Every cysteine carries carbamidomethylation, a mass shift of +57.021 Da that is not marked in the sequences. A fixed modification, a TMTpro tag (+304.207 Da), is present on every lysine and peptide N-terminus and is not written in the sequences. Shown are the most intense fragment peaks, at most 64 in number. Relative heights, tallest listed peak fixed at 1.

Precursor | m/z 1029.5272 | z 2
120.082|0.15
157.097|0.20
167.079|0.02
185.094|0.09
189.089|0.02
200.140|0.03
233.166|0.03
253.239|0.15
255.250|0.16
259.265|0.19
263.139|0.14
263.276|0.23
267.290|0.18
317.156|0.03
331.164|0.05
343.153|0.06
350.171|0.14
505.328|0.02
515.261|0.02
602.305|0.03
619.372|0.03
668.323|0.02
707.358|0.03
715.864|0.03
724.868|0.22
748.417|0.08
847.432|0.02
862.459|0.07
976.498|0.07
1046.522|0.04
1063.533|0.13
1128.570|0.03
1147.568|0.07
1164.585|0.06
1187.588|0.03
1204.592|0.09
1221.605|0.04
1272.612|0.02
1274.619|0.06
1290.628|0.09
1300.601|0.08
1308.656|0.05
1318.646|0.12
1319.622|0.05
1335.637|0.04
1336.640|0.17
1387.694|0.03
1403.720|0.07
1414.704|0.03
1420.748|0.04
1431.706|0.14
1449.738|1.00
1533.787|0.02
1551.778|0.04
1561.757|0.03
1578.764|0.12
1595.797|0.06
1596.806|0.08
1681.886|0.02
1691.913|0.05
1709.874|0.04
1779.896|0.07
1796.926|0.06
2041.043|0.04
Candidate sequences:
  SLNENNSTGNIFISPF (99%)
Modifications: only the fixed ones; Calculated mass: 2057.0390 Da; Precursor mass error: +0.4 ppm; Backbone bonds with an ion: 12 of 15; Protein match: Leukocyte elastase inhibitor (Serpinb1, G3GWX6); Position in protein: 18-33; Order not shown by the fragments: S1-L2, I11-F12, P15-F16
Explained peaks: immonium F 120.082, y2 263.139, y3 350.171, b2 505.328, b3 619.372, b4 748.417, b5 862.459, b6 976.498, b7 1063.533, b8-NH3 1147.568, b8 1164.585, b9 1221.605, b10 1335.637, b11-NH3 1431.706, b12-NH3 1578.764, b12 1595.797, b12 isotope 1596.806

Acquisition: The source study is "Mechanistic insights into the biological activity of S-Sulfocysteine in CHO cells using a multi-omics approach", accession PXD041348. Species sampled: Cricetulus griseus. Sample details: run type: fraction series; strain: CHO-K1 GS; material: cells; extract: tryptic peptides, high pH reversed-phase fraction; fraction: fraction 3. Cleavage enzyme: trypsin. Instrument = timsTOF Pro.